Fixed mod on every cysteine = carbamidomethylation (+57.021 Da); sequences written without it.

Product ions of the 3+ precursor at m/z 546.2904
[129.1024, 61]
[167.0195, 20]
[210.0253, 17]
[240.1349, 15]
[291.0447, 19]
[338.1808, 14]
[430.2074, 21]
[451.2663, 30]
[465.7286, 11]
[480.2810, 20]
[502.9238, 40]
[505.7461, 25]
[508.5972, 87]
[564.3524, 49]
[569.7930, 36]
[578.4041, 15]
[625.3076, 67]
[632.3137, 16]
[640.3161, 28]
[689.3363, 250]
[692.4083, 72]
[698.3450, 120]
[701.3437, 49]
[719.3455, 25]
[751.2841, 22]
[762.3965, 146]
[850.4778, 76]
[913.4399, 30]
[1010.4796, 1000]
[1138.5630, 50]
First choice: LKEQKPCLCGYLK
Assignment confidence: 0.99
Modified residues: only the fixed ones
Chemical formula: C72H121N19O20S2
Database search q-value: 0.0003
Neutral mass: 1635.849 Da
Stretches of unproven order: E3-Q4, C7-L8, G10-Y11, L12-K13
Fragment ions:
- y8, 1010.4796
- b11++, 689.3363
- y12++, 762.3965
- y11++, 698.3450
- y12+++, 508.5972
- y10-NH3++, 625.3076
- y1-H2O, 129.1024
- y9, 1138.5630
- y9++, 569.7930
- y7, 913.4399
- y5, 640.3161
- y8++, 505.7461
- y4, 480.2810
Looks chimeric with: YRPGSASASAQLLYR/3 at m/z 547.29, with y2 338.1808, y3 451.2663, y4 564.3524, b6 632.3137, y5 692.4083, b7 719.3455, y7 850.4778

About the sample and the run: Digestion protease: trypsin. Instrument | Q Exactive.